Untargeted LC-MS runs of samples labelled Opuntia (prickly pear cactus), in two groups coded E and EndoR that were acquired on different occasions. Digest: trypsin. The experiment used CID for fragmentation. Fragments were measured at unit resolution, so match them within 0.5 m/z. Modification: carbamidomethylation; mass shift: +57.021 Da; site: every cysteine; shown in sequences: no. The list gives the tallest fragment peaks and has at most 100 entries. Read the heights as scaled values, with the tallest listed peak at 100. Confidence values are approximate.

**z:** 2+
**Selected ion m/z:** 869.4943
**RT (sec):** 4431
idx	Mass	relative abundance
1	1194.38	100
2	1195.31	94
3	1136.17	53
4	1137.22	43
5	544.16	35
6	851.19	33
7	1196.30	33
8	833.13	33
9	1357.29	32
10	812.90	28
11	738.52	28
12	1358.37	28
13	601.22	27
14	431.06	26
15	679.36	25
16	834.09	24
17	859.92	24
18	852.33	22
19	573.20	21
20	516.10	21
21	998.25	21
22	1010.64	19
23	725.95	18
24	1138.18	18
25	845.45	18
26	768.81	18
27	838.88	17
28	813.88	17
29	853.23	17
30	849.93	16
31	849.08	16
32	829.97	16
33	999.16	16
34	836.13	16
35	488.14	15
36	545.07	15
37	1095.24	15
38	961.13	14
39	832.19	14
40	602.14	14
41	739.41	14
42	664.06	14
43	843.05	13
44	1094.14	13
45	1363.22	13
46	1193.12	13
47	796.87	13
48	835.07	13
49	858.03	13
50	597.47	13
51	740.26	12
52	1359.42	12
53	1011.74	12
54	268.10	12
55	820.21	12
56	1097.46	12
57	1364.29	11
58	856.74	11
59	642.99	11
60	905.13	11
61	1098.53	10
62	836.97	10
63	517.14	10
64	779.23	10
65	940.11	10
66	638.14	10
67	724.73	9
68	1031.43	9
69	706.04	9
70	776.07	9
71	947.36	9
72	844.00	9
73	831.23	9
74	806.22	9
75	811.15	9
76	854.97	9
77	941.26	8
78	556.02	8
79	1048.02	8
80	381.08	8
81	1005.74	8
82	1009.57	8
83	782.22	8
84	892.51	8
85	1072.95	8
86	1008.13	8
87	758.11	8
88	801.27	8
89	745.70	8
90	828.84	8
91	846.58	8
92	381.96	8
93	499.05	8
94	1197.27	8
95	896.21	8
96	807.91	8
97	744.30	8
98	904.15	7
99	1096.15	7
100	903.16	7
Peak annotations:
m/z 998.25: y9
m/z 1097.46: y10
m/z 1194.38: y11
m/z 1357.29: y12
m/z 679.36: y12²⁺
m/z 812.90: y15²⁺
m/z 381.08: b4
m/z 544.16: b5
m/z 779.23: b8-H2O
m/z 516.10: a5
m/z 545.07: b5+i
m/z 999.16: y9+i
m/z 1195.31: y11+i
m/z 1358.37: y12+i
Proposed sequence: IPAVYPVGPILELDNK
Certainty: 98%
PTMs: none; Precursor error: +1.6 ppm; Intensity explained: 27%; Bond coverage: 5 of 15; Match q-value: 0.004; Residues the ladder does not order: P2-V4, G8-K16